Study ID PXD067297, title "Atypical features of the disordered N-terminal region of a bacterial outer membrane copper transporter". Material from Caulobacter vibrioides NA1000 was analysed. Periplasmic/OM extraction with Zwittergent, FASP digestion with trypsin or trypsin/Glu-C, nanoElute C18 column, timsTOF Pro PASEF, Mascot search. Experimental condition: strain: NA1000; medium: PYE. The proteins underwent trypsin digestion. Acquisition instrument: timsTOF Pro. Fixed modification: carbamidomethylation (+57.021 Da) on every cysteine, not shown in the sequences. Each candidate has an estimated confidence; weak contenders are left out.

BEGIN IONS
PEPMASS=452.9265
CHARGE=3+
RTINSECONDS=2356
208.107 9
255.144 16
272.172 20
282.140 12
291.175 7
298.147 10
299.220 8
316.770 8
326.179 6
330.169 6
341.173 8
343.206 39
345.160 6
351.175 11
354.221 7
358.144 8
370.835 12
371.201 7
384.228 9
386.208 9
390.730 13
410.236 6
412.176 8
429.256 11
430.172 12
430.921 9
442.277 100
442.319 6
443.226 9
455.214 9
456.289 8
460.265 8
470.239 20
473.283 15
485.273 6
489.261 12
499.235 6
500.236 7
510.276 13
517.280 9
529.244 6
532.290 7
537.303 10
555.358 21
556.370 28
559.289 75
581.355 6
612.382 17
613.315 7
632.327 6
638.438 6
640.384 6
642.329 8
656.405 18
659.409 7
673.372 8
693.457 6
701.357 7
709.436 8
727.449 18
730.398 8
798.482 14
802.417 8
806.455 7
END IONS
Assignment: MATALAAATIVAPR
Reliability: secure, 99%
Could also be: -
Matched intensity: 46%
Bond coverage: 7 of 13
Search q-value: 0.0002
Protein match: Malonyl CoA-acyl carrier protein transacylase (CCNA_01746, A0A0H3C853)
Organism: Caulobacter vibrioides
Precursor neutral mass: 1355.758 Da
Specificity: one end was not made by the enzyme
Annotation: 255.144 [y2-NH3] | 272.172 [y2] | 326.179 [y3-NH3] | 343.206 [y3] | 442.277 [y4] | 470.239 [b5-H2O] | 555.358 [y5] | 559.289 [b6] | 656.405 [y6] | 673.372 [a8] | 701.357 [b8] | 709.436 [y7-H2O] | 727.449 [y7] | 798.482 [y8] | 802.417 [b9]